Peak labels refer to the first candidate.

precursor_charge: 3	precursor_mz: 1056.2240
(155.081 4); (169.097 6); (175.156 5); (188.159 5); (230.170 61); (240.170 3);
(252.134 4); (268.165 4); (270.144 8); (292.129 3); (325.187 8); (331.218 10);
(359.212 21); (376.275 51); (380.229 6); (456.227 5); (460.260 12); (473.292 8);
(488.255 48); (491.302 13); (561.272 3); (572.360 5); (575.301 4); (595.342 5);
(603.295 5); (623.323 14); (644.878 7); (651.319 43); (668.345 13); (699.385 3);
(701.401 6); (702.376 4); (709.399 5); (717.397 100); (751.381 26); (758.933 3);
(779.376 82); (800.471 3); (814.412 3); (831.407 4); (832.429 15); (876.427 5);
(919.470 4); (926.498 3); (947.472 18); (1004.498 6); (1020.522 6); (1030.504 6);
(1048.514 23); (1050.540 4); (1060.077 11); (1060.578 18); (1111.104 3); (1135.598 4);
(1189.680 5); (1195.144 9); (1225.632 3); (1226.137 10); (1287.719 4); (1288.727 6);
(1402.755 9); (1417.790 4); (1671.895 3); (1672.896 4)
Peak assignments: 155.081 is int PG; 169.097 is int PA; 230.170 is tag ion; 252.134 is int PAT-H2O; 268.165 is int PGL; 270.144 is int PAT; 292.129 is int YQ; 325.187 is int PGLG; 331.218 is a1; 359.212 is b1; 376.275 is y1; 456.227 is int PGLGM; 460.260 is a2; 473.292 is y2-H2O; 488.255 is b2; 491.302 is y2; 572.360 is int VK[TMT6plex]D; 595.342 is y6^2+; 603.295 is int PGLGMF; 623.323 is a3; 644.878 is y7^2+; 651.319 is b3; 699.385 is y4-H2O; 701.401 is int EVK[TMT6plex]D; 709.399 is y8^2+; 717.397 is y4; 751.381 is a4; 758.933 is y9^2+; 779.376 is b4; 814.412 is y5-H2O; 832.429 is y5; 876.427 is b5; 919.470 is a6; 926.498 is y12^2+; 947.472 is b6; 1020.522 is a7; 1030.504 is b7-H2O; 1048.514 is b7; 1050.540 is prec-NH3^3+; 1060.077 is y15^2+; 1060.578 is y15^2+ isotope; 1189.680 is y6; 1225.632 is b18^2+; 1417.790 is y8
Peptide call: [TMT6plex]-EEYQPATPGLGMFVEVK[TMT6plex]DPEDK[TMT6plex]
Estimated probability: 99%
Formula: C134[13C]12H227N28[15N]3O44S | Monoisotopic mass: 3165.6513 Da | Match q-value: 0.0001 | Observed mass: 3165.650 Da | Order not shown by the fragments: P8-L10, G11-F13, P19-E20

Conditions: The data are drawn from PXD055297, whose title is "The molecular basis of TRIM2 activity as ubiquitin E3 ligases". Species listed for the study: Homo sapiens and Mus musculus. The sample: method: TMT isobaric labelling, high pH reversed-phase fractionation, nanoLC-MS/MS DDA; fraction: fraction 11. The proteins were cleaved with trypsin. The method of fragmentation was HCD.